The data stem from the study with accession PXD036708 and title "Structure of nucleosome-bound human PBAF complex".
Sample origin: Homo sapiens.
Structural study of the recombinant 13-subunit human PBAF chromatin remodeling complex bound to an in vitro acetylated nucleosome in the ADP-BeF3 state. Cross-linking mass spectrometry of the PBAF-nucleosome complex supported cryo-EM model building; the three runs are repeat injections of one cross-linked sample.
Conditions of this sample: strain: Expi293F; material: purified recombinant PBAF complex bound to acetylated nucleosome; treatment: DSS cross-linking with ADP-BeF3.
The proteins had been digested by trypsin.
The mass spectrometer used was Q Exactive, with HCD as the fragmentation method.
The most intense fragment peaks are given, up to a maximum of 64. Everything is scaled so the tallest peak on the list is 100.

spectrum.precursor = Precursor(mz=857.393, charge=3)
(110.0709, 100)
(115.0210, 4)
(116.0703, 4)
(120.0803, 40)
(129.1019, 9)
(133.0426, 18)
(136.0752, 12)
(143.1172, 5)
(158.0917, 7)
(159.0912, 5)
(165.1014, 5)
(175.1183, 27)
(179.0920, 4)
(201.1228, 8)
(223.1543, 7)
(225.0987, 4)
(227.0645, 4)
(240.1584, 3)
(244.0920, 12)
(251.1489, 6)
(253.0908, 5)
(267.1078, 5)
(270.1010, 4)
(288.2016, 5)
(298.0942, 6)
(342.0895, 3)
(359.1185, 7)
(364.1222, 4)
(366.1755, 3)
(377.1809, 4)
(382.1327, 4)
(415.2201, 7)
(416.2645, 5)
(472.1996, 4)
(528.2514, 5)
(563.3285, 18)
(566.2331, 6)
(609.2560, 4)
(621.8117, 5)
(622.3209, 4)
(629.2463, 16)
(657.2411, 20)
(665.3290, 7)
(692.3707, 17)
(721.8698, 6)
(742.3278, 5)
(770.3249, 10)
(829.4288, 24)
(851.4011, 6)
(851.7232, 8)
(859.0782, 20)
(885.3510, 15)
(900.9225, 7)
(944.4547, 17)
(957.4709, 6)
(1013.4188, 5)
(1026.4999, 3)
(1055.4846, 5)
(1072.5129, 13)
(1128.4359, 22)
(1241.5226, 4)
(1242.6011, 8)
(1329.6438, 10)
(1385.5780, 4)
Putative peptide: (pyro)-ETFC(cam)HLDQDISGLQDHEFQIR - leaning
Fragment assignments: [(110.0709, "imm(H)"), (120.0803, "imm(F)"), (175.1183, "y1"), (829.4288, "y6"), (1128.4359, "b9"), (657.2411, "b5"), (563.3285, "y4"), (133.0426, "imm(C(cam))"), (692.3707, "y5"), (944.4547, "y7"), (629.2463, "a5"), (885.3510, "b7"), (1072.5129, "y8"), (244.0920, "int DQ"), (770.3249, "b6"), (1329.6438, "y11"), (201.1228, "int IS"), (851.7232, "precursor-NH3+++"), (415.2201, "y6++"), (223.1543, "int HL-CO"), (359.1185, "int DQD"), (158.0917, "y1-NH3"), (665.3290, "y11++"), (900.9225, "y15++"), (298.0942, "int C(cam)H"), (251.1489, "int HL"), (957.4709, "y16++"), (721.8698, "y12++"), (1055.4846, "y8-NH3"), (288.2016, "y2"), (528.2514, "y8-NH3++"), (742.3278, "a6"), (267.1078, "int HE"), (1013.4188, "b8"), (621.8117, "y10++"), (253.0908, "int DH"), (416.2645, "y3"), (270.1010, "int C(cam)H-CO"), (1241.5226, "b10"), (1385.5780, "b12"), (382.1327, "int DHE"), (364.1222, "int DHE-H2O"), (225.0987, "int DH-CO"), (472.1996, "int LDQD"), (366.1755, "int HLD")]